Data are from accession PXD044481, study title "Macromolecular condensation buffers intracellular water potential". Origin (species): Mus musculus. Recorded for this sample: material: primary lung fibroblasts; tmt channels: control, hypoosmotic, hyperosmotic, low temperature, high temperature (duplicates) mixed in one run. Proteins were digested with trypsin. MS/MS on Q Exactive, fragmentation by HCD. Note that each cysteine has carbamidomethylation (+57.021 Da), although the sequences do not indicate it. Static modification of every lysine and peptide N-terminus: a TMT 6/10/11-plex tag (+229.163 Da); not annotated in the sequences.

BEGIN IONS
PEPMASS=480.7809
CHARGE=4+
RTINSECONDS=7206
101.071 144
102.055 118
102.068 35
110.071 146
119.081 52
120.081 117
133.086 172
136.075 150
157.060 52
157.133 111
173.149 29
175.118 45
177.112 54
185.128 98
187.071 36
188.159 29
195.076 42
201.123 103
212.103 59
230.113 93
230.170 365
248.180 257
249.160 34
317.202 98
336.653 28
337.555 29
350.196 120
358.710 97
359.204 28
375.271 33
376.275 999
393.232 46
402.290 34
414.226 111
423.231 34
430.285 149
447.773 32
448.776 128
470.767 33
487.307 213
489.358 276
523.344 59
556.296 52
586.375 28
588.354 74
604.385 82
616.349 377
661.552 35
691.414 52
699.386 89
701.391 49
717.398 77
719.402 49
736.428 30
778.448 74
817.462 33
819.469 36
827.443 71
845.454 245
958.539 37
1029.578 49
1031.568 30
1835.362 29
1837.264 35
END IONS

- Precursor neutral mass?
  The calculation (m/z − 1.00728) × 4 returns 1919.094 Da.

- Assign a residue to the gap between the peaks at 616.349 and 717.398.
  Peak-to-peak difference 101.049; matches threonine (T), residue mass 101.048.

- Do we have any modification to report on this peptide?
  Negative.

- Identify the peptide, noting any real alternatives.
  SLGETQLALSSDLK
ID confidence: 99%

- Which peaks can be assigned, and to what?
  101.071: Q immonium
102.055: E immonium
157.133: internal LA-CO
185.128: internal LA
187.071: internal GE
201.123: internal LS
212.103: internal TQ-H2O
230.113: internal TQ
230.170: intact tag
317.202: b1
359.204: y11 4+
376.275: y1
402.290: a2
430.285: b2
487.307: b3
489.358: y2
586.375: y3-H2O
588.354: a4
604.385: y3
616.349: b4
691.414: y4
699.386: b5-H2O
717.398: b5
778.448: y5
817.462: a6
827.443: b6-H2O
845.454: b6
958.539: b7
1029.578: b8